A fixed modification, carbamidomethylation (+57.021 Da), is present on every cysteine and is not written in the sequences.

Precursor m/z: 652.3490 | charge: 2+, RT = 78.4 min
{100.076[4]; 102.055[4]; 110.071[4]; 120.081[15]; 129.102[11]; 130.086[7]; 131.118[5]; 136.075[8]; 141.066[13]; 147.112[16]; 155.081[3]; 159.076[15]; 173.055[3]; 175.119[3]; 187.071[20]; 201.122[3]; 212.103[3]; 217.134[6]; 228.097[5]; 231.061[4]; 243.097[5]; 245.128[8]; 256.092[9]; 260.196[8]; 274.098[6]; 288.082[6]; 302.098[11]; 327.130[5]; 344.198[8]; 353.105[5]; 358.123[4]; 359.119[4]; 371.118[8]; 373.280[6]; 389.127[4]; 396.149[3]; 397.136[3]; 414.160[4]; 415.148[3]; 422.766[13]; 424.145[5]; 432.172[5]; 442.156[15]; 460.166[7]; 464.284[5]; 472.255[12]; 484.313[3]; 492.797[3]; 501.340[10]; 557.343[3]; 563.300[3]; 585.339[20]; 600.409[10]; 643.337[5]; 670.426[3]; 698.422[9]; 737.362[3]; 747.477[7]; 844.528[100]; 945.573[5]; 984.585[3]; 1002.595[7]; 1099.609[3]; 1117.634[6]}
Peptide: ADDGTPFVQLLK
Conf.: confident
Other candidates: none in contention
Elemental formula: C59H94N14O19
Calculated mass: 1302.6820 Da
Intensity explained: 76%
Measured neutral mass: 1302.683 Da
Ions assigned: {"120.081": "imm F", "129.102": "y1-H2O", "130.086": "y1-NH3", "147.112": "y1", "159.076": "a2", "173.055": "internal DG", "187.071": "b2", "217.134": "internal PF-CO", "231.061": "internal DD", "245.128": "internal PF", "260.196": "y2", "288.082": "internal DDG", "302.098": "b3", "344.198": "internal PFV", "359.119": "b4", "373.280": "y3", "389.127": "internal DDGT", "422.766": "y7 2+", "432.172": "a5", "442.156": "b5-H2O", "460.166": "b5", "464.284": "y8-H2O 2+", "472.255": "internal PFVQ", "484.313": "y4-NH3", "492.797": "y9-H2O 2+", "501.340": "y4", "585.339": "internal PFVQL", "600.409": "y5", "643.337": "precursor-H2O 2+", "698.422": "internal PFVQLL", "747.477": "y6", "844.528": "y7", "945.573": "y8", "984.585": "y9-H2O", "1002.595": "y9", "1099.609": "y10-H2O", "1117.634": "y10"}

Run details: Sample species: Nasonia vitripennis. The peptides come from proteins digested with trypsin. Spectra from Q Exactive HF.